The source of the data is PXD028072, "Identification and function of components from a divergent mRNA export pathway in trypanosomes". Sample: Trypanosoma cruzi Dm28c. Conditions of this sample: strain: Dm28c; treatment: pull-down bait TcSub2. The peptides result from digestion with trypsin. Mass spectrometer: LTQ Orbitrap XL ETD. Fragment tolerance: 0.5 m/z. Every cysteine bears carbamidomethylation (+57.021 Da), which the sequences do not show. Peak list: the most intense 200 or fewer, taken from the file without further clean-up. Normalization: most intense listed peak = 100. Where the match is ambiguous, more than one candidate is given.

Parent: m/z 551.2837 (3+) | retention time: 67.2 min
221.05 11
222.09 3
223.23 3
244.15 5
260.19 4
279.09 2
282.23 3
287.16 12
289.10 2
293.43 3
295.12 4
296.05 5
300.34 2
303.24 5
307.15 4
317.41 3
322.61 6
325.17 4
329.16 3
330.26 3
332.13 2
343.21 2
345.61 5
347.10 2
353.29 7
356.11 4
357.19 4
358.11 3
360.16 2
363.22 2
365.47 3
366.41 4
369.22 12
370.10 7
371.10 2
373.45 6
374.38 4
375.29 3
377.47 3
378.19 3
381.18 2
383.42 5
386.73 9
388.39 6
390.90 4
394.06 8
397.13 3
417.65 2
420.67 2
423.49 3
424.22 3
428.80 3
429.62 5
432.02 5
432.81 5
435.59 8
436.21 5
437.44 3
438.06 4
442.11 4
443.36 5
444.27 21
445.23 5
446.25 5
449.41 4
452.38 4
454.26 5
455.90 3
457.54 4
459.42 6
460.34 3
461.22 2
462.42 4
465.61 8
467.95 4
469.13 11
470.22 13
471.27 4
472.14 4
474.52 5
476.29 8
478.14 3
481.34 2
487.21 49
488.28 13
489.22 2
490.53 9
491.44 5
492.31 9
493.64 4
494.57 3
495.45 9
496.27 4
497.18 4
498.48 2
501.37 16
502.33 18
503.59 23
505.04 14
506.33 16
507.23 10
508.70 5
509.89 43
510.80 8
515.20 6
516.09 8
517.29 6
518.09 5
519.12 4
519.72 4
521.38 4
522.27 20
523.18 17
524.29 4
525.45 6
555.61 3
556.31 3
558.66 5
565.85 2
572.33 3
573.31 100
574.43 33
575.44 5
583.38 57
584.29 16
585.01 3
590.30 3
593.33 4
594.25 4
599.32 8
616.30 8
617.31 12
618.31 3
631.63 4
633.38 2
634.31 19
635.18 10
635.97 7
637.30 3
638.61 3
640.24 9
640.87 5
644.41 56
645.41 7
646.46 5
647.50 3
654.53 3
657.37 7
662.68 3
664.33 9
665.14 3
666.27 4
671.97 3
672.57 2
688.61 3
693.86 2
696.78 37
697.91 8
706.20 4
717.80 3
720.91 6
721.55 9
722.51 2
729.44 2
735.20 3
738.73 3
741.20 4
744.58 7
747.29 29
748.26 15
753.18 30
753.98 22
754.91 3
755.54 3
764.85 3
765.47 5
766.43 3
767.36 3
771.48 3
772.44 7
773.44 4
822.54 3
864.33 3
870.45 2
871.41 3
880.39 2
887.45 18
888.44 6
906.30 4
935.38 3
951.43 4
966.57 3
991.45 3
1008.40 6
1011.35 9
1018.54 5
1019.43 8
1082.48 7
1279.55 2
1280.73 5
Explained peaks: 502.33 y4; 573.31 y5; 287.16 y5(2+); 644.41 y6; 772.44 y7; 386.73 y7(2+); 887.45 y8; 444.27 y8(2+); 1018.54 y9; 509.89 y9(2+); 583.38 y10(2+); 487.21 b5; 634.31 b6; 880.39 b8; 1008.40 b9; 505.04 b9(2+); 1279.55 b12; 469.13 b5-H2O; 470.22 b5-NH3; 616.30 b6-H2O; 617.31 b6-NH3; 640.24 b12(2+) or y11(2+); 696.78 b13(2+) or y12(2+); 747.29 y13(2+) or b7-H2O; 471.27 b5-NH3 iso1; 488.28 b5 iso1; 574.43 y5 iso1; 618.31 b6-NH3 iso1; 635.18 b6 iso1; 645.41 y6 iso1; 773.44 y7 iso1; 888.44 y8 iso1
Rank 1: SATNLFMDQAAELLK 0.99
Modifications: none
Calculated monoisotopic mass: 1650.8287 Da
Share of listed intensity explained: 42%
Bond coverage: 8 of 14
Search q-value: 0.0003
From protein: RNA helicase (TCDM_07268, V5BEY7)
Protein positions: 457-471
Taxon: Trypanosoma cruzi
Observed mass: 1650.829 Da
Order not fixed by the main ion series: S1-L5, L13-K15